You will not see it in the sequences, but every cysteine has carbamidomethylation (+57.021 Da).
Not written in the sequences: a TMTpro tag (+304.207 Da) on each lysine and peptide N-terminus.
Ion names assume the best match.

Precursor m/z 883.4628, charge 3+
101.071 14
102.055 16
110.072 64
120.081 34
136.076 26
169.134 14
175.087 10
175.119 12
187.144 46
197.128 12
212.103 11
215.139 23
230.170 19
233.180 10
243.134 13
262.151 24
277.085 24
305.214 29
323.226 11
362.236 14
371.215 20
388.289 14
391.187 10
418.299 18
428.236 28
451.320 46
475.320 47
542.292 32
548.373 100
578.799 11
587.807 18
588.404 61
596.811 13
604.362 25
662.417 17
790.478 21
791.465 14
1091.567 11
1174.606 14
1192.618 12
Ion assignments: {"451.320": "y1 +K", "548.373": "y2 +P", "662.417": "y3 +N", "791.465": "y4 +E", "362.236": "b1 +G", "475.320": "b2 +I", "588.404": "b3 +I", "790.478": "b4 +W[Oxidation]", "1091.567": "b7 +GED", "1192.618": "b8 +T", "1174.606": "b8-H2O", "187.144": "int. TL-CO", "197.128": "int. TL-H2O", "212.103": "int. NP", "215.139": "int. TL", "243.134": "int. LE", "277.085": "int. M[Oxidation]E", "102.055": "Imm-E", "136.076": "Imm-Y", "305.214": "cleaved tag"}
Candidate: GIIW[Oxidation]GEDTLM[Oxidation]EYLENPK, probability 0.90
Elemental formula: C107[13C]14H188N22[15N]4O37S | Monoisotopic mass: 2647.3701 Da | Intensity explained: 58% | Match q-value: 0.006 | Species: Homo sapiens | Order not fixed by the main ion series: G5-D7, L9-L13

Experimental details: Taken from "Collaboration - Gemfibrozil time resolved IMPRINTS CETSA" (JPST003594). The sample derives from Homo sapiens. Conditions of this sample: strain: PC3; fraction: 12. Protease for the digest: trypsin. Fragment spectra were generated by HCD and measured on Q Exactive.